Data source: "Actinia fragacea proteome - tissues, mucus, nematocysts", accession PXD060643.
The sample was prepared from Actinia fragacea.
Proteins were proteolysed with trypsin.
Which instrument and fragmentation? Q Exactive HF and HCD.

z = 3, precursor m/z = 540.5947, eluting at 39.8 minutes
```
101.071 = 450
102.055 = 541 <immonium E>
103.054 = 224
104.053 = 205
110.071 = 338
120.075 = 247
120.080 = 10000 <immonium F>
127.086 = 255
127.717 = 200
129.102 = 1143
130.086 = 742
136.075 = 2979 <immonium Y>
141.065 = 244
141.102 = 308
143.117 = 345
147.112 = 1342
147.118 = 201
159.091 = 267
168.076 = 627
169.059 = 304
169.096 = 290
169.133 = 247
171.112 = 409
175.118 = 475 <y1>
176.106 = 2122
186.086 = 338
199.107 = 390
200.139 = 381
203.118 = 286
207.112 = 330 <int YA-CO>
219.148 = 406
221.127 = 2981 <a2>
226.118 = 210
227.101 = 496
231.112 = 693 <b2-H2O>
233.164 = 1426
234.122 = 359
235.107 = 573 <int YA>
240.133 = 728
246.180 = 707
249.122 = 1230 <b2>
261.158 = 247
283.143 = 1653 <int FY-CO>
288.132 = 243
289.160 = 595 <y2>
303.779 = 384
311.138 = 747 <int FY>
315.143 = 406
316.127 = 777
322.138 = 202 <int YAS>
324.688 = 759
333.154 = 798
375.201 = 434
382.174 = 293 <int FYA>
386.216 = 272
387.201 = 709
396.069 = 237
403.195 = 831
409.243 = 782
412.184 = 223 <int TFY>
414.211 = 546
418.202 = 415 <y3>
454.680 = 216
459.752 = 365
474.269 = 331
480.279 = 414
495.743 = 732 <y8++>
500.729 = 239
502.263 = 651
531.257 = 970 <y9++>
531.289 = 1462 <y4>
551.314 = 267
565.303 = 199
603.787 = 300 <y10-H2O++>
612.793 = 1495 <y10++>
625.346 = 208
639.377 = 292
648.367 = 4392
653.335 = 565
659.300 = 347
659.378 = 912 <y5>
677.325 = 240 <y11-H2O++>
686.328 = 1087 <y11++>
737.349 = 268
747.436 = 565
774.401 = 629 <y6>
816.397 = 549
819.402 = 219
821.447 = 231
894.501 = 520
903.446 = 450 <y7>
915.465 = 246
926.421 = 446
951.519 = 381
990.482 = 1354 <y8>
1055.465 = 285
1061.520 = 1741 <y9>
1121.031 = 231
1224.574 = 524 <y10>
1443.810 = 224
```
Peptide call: FTFYASEDKLENR, probability 99%
Molecular formula: C73H106N18O24 | Monoisotopic mass: 1618.7627 Da | Precursor mass error: -0.3 ppm | Cleavages seen: 11 of 12 | Measured neutral mass: 1618.762 Da | Specificity: one end was not made by the enzyme